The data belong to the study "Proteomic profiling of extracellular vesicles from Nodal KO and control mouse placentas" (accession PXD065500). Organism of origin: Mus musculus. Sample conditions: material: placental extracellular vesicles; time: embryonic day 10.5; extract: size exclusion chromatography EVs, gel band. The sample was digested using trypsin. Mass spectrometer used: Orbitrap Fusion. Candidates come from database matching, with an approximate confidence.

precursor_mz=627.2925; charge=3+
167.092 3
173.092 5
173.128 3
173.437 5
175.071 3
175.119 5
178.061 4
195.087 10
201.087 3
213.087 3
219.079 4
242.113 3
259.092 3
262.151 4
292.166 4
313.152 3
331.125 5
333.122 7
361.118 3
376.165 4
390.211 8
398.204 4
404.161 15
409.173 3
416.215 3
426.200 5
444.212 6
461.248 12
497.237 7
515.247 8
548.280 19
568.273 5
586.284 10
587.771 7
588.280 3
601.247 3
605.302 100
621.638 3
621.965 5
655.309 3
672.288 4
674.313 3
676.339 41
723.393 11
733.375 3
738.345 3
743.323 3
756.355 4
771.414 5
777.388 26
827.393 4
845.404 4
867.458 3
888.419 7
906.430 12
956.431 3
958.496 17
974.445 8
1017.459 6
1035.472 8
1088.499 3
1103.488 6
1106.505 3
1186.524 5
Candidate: AGN[Deamidated]SLAASTAEETAGSAQSR
Reliability: fairly confident
Alternative assignments: none
Elemental formula: C73H122N24O34
Calculated mass: 1878.8555 Da
Share of listed intensity explained: 71%
Bonds covered: 15 of 19
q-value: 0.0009
Organism: Mus musculus
Annotation:
int. TA: 173.092
y1: 175.119
int. AE: 201.087
int. EE: 259.092
y2: 262.151
b4: 331.125
y3: 390.211
a5: 416.215
b5-H2O: 426.200
b5: 444.212
y4: 461.248
b6-H2O: 497.237
b6: 515.247
y5: 548.280
b7-H2O: 568.273
b7: 586.284
y6-NH3: 588.280
y6: 605.302
b8-H2O: 655.309
y14-H2O^2: 674.313
y7: 676.339
b9-H2O: 756.355
y8: 777.388
b10-H2O: 827.393
b10: 845.404
y9-H2O: 888.419
y9: 906.430
b11-H2O: 956.431
b11: 974.445
y10-H2O: 1017.459
y10: 1035.472
y11-H2O: 1088.499
b12: 1103.488
y11: 1106.505
b13-H2O: 1186.524